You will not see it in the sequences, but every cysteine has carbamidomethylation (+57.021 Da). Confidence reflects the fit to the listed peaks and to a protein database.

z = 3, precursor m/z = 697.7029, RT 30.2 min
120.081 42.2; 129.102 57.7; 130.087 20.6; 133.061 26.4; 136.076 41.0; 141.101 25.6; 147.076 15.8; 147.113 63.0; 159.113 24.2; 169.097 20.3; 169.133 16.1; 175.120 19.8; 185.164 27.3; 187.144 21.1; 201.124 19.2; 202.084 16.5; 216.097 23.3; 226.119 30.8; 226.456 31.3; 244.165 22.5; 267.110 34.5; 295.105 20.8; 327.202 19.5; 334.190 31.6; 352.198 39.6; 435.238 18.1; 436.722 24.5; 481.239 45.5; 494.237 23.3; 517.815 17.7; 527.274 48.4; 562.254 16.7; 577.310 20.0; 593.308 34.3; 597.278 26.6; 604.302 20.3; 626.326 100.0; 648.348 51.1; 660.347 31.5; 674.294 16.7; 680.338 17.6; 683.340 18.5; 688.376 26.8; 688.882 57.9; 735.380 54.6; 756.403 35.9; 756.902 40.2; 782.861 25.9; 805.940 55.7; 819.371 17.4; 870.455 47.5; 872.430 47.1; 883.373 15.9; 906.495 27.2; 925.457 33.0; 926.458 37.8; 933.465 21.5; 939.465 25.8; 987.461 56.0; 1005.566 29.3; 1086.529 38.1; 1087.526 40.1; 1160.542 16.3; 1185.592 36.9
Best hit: LTHEVGGLVVVDHSAAAPYR
Posterior probability: 99%
Not ruled out: nothing close
PTMs: none | Monoisotopic mass: 2090.0909 Da | Intensity explained: 49% | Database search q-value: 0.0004 | Neutral mass: 2090.087 Da | Order taken from the database: L1-T2, G6-V9, P18-Y19
Fragment assignments: [(136.076, "immonium Y"), (175.120, "y1"), (187.144, "a2"), (327.202, "int(VGGL)"), (334.190, "b3-18"), (352.198, "b3"), (435.238, "y3"), (436.722, "y8(2+)"), (481.239, "b4"), (494.237, "y9(2+)"), (577.310, "y5"), (593.308, "y11(2+)"), (626.326, "y18(3+)"), (648.348, "y6"), (735.380, "y7"), (756.403, "y15(2+)"), (756.902, "y15(2+) 13C"), (805.940, "y16(2+)"), (870.455, "y17(2+)"), (872.430, "y8"), (906.495, "b9"), (987.461, "y9"), (1005.566, "b10"), (1086.529, "y10"), (1087.526, "y10 13C"), (1185.592, "y11")]

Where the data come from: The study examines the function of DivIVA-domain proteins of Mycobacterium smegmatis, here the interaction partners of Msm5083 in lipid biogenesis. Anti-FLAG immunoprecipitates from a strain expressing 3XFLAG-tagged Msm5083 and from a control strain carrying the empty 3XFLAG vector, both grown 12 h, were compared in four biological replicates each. Sample conditions: organism: Mycobacterium smegmatis; material: cell lysate immunoprecipitate; treatment: anti-FLAG pull-down; time: 12 h growth. The protease used was trypsin. Instrument and fragmentation method: orbitrap, HCD.